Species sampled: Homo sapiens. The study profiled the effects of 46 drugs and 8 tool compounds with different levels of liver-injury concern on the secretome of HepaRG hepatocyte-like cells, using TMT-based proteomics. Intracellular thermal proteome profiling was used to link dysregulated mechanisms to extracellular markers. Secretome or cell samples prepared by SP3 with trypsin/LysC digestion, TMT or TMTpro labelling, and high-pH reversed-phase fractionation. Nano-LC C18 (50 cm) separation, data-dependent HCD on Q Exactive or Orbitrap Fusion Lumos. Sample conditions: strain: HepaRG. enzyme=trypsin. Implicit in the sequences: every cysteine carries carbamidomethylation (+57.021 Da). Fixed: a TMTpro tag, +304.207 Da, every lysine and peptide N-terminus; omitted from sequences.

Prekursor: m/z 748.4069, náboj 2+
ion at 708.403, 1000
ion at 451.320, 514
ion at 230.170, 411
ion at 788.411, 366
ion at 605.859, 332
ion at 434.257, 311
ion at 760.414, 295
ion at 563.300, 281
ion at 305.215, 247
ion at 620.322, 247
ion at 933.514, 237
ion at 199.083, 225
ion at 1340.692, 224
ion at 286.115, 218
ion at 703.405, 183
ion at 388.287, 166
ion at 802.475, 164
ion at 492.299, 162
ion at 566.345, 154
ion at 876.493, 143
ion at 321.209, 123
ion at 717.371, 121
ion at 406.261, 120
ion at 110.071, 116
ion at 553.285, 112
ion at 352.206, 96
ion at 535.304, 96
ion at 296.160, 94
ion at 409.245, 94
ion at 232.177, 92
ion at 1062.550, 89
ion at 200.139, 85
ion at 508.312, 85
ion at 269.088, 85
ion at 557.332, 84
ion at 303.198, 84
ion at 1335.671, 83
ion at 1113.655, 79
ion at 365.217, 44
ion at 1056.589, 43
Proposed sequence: EEGPAPCK
Estimated probability: 0.99
Could also be: none close
Formula: C52[13C]14H108N12[15N]4O20S
Monoisotopic mass: 1494.7998 Da
Error: -0.3 ppm
Matched intensity: 53%
Bonds covered: 6 of 7
From protein: Ribosomal oxygenase 2 (RIOX2, Q8IUF8)
Observed mass: 1494.799 Da
Stretches of unproven order: P6-C7
Fragment matches: 451.320 y1; 708.403 y3; 876.493 y5; 933.514 y6; 1062.550 y7; 434.257 b1; 563.300 b2; 620.322 b3; 717.371 b4; 788.411 b5; 406.261 a1; 535.304 a2; 760.414 a5; 305.215 whole tag